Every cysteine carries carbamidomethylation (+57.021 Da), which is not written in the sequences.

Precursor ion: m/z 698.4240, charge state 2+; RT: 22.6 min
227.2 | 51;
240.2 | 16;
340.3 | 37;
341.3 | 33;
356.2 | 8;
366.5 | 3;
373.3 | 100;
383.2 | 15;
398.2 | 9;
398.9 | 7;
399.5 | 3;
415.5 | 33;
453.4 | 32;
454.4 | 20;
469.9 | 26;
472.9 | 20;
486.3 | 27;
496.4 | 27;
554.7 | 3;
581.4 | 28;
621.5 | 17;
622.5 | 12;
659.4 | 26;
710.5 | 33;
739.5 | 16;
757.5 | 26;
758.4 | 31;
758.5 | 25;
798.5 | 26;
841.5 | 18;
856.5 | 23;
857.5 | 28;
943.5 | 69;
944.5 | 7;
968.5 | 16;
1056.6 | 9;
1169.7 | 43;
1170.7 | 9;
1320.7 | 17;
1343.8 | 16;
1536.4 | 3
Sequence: IIIISVVGDLPEK (confident, 99%)
PTMs: none; Formula: C65H114N14O19; Precursor mass error: -3.6 ppm; Cleavages seen: 7 of 12; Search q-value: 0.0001; From protein: Uncharacterized protein YMR160W (YMR160W, Q03823); Position in protein: 247-259; Neutral mass: 1394.833 Da
Peak annotations: 227.2 (b2+), 340.3 (b3+), 356.2 (y3-NH3+), 373.3 (y3+), 453.4 (b4+), 486.3 (y4+), 621.5 (b6-H2O+), 710.5 (a7+), 757.5 (y7+), 856.5 (y8+), 943.5 (y9+), 944.5 (y9+ isotope), 1056.6 (y10+), 1169.7 (y11+), 1170.7 (y11+ isotope)

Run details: Material from Saccharomyces cerevisiae was analysed. Label-free proteomics of vacuoles isolated from wild-type and vps35Δ (retromer-deficient) Saccharomyces cerevisiae BY4741 cells harvested at stationary phase. The aim is to identify retromer cargoes that accumulate on vacuoles when retromer fails and that promote vacuolar membrane curvature linked to lipid droplet degradation. Sample conditions: strain: BY4741; material: isolated vacuoles; genotype: vps35 deletion; time: stationary phase. The digest was prepared with trypsin. Fragment m/z values are accurate only to about 0.5.